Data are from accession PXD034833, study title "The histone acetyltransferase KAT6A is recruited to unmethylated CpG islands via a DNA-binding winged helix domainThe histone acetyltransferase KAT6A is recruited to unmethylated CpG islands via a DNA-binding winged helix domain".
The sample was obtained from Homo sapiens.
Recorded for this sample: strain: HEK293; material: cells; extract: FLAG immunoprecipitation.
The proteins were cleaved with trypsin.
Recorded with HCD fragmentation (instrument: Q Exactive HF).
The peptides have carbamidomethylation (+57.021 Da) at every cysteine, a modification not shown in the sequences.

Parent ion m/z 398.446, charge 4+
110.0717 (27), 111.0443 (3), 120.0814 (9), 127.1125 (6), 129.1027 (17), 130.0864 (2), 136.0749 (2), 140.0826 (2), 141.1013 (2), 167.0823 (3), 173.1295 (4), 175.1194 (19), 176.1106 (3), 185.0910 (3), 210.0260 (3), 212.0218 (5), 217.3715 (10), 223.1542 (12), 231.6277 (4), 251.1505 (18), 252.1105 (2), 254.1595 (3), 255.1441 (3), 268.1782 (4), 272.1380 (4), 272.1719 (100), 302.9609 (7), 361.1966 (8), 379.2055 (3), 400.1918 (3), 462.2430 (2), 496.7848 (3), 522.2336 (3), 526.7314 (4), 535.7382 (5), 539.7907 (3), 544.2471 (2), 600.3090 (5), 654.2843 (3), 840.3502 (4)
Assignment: HLQTGENHTSVDPR 90%
Modifications: none
Chemical formula: C65H103N23O24
Calculated mass: 1589.7546 Da
Intensity explained: 63%
Backbone bonds with an ion: 4 of 13
Source protein: Pre-mRNA-processing factor 6 (PRPF6, O94906)
Precursor neutral mass: 1589.755 Da
Stretches of unproven order: H1-L2, T4-D12
Peak labels:
110.0717 27 immonium H
111.0443 3 ?
120.0814 9 ?
127.1125 6 ?
129.1027 17 ?
130.0864 2 ?
136.0749 2 ?
140.0826 2 ?
141.1013 2 ?
167.0823 3 ?
173.1295 4 ?
175.1194 19 y1
176.1106 3 ?
185.0910 3 ?
210.0260 3 ?
212.0218 5 ?
217.3715 10 ?
223.1542 12 a2
231.6277 4 b4-H2O 2+
251.1505 18 b2
252.1105 2 internal-NH
254.1595 3 y2-H2O
255.1441 3 y2-NH3
268.1782 4 ?
272.1380 4 ?
272.1719 100 y2
302.9609 7 ?
361.1966 8 b3-H2O
379.2055 3 b3
400.1918 3 ?
462.2430 2 b4-H2O
496.7848 3 ?
522.2336 3 ?
526.7314 4 ?
535.7382 5 ?
539.7907 3 ?
544.2471 2 b10-H2O 2+
600.3090 5 ?
654.2843 3 ?
840.3502 4 ?